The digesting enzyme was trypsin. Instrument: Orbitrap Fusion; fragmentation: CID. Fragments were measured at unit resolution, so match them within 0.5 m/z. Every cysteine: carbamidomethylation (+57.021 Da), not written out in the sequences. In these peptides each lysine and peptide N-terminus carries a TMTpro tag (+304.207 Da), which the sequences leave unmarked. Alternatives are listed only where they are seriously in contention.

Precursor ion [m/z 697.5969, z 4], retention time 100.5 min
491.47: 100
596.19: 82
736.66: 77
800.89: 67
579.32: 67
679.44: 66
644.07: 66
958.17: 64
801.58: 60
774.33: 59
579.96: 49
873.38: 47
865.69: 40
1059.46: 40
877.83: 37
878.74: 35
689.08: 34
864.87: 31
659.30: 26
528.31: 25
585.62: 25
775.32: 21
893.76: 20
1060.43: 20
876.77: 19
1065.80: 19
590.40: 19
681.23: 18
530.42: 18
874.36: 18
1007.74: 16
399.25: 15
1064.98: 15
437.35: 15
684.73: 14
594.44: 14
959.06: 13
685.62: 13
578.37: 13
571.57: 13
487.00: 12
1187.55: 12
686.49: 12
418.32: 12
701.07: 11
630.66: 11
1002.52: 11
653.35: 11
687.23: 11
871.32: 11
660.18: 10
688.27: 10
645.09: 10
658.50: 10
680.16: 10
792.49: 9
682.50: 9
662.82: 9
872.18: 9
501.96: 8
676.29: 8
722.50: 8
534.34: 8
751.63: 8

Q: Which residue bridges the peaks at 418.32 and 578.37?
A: The gap amounts to 160.05; the matching residue is cysteine (C) with carbamidomethylation at residue mass 160.03.

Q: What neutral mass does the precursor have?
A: By the relation M = (m/z − 1.00728) × 4, M is 2786.358 Da.

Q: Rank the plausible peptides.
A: LCFKENAEQGEVDMESHR 99%

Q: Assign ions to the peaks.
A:
- y_3, 399.25
- b_1, 418.32
- y_7^2+, 437.35
- y_4, 528.31
- y_9^2+, 530.42
- b_2, 578.37
- b_4^2+, 579.32
- y_10^2+, 594.44
- b_5^2+, 644.07
- y_5, 659.30
- y_5 isotope, 660.18
- b_6^2+, 701.07
- b_7^2+, 736.66
- y_13^2+, 751.63
- y_6, 774.33
- y_6 isotope, 775.32
- b_8^2+, 800.89
- b_9^2+, 864.87
- y_7, 873.38
- y_7 isotope, 874.36
- b_10^2+, 893.76
- b_11^2+, 958.17
- y_8, 1002.52
- b_12^2+, 1007.74
- y_9, 1059.46
- y_9 isotope, 1060.43
- b_13^2+, 1064.98
- y_10, 1187.55

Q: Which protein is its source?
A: CD99 antigen (CD99, P14209), residues 153 to 170.

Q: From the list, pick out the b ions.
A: b1, b2, b4, b5, b6, b7, b8, b9, b10, b11, b12 and b13.